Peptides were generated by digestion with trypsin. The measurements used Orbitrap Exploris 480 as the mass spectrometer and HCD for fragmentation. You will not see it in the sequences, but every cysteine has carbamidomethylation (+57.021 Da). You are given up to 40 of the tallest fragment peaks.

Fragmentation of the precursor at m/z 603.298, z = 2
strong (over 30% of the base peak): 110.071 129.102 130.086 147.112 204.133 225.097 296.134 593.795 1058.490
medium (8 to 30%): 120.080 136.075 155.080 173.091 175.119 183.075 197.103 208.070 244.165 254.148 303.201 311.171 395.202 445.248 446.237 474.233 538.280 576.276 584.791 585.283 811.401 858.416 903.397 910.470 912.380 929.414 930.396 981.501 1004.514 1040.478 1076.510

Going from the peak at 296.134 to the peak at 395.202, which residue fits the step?
The separation is 99.068, consistent with valine (V) at residue mass 99.068.

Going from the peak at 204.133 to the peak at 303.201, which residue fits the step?
Gap 99.068: valine (V), residue mass 99.068.

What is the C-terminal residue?
K, lysine.

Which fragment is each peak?
m/z 147.112: y1 +K
m/z 204.133: y2 +G
m/z 303.201: y3 +V
m/z 811.401: y7
m/z 910.470: y8 +V
m/z 981.501: y9 +A
m/z 225.097: b2 +SH
m/z 296.134: b3 +A
m/z 395.202: b4 +V
m/z 903.397: b8
m/z 129.102: y1-18
m/z 130.086: y1-17
m/z 197.103: a2
m/z 110.071: immonium H
m/z 120.080: immonium F

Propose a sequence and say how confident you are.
{"SHAVTMFEVGK": "99%"}

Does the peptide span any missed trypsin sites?
The peptide contains none.

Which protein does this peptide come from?
Protein FAM91A1 (FAM91A1, Q658Y4), residues 401 to 411.

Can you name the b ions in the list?
b2, b3, b4 and b8.

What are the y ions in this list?
y1, y2, y3, y7, y8 and y9.